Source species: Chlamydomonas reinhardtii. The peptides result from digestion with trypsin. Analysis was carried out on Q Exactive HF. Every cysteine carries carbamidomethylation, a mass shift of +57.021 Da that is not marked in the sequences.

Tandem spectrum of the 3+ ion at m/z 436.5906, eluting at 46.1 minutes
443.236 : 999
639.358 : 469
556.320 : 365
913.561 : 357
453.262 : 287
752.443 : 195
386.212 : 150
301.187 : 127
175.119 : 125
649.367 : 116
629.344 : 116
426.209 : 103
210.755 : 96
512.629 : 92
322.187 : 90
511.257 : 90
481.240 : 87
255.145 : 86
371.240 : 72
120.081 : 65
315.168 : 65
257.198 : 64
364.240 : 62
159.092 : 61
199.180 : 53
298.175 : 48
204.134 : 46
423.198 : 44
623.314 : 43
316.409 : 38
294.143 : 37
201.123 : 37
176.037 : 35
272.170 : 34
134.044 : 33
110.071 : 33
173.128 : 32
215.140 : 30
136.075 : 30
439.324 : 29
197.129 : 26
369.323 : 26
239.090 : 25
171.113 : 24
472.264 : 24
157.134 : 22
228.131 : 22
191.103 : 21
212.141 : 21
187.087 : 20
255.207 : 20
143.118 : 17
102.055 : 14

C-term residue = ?
The residue is arginine (R).

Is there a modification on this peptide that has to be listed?
No modification to report.

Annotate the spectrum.
y1 +R 175.119
y2 +P 272.170
y4 +GG 386.212
y5 +G 443.236
y6 +L 556.320
b5 639.358
b6 +L 752.443
y2-NH3 255.145
y5-NH3 426.209
b3-H2O 322.187
b8-NH3^2+ 453.262
internal-LG-CO 143.118
internal-LG 171.113
internal-NL 228.131
immonium W 159.092

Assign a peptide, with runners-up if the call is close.
KPNLWLLGGGPR
Probability correct: 99%

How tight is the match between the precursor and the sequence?
-0.8 ppm, based on a calculated m/z of 436.5909.

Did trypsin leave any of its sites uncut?
None present.

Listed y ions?
y1, y2, y4, y5 and y6.